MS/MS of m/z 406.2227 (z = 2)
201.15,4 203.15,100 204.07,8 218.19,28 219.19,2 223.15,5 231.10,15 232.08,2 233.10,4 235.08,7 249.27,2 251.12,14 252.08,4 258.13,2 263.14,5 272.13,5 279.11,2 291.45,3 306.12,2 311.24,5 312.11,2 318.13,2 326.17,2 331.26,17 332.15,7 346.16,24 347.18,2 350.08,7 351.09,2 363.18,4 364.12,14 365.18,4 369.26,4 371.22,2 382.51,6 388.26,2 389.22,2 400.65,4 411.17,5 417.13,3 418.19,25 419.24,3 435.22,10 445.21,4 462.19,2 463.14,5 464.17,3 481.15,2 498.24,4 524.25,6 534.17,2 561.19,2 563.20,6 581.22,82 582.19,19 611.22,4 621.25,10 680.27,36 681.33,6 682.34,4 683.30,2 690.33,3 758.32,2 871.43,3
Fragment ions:
218.19 → y2 +AK
331.26 → y3 +L
418.19 → y4 +S
581.22 → y5 +Y
680.27 → y6 +V
231.10 → b2 +MV
481.15 → b4 +YS
563.20 → y5-18
463.14 → b4-18
203.15 → a2
419.24 → y4 iso1
582.19 → y5 iso1
681.33 → y6 iso1
Peptide: MVYSLAK
Estimated confidence: 99%
Molecular formula: C37H62N8O10S | Calculated monoisotopic mass: 810.4310 Da | Precursor mass error: -0.1 ppm | Intensity explained: 59% | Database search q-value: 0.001 | Residues the ladder does not order: A6-K7

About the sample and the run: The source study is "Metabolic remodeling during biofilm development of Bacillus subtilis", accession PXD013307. This one is from Bacillus subtilis subsp. subtilis NCIB 3610 = ATCC 6051 = DSM 10. Sample conditions: strain: NCIB 3610; material: pellicle biofilm cells; time: 32 h. The proteins had been digested by trypsin. Fragmentation used: HCD. Fragment m/z values are accurate only to about 0.5.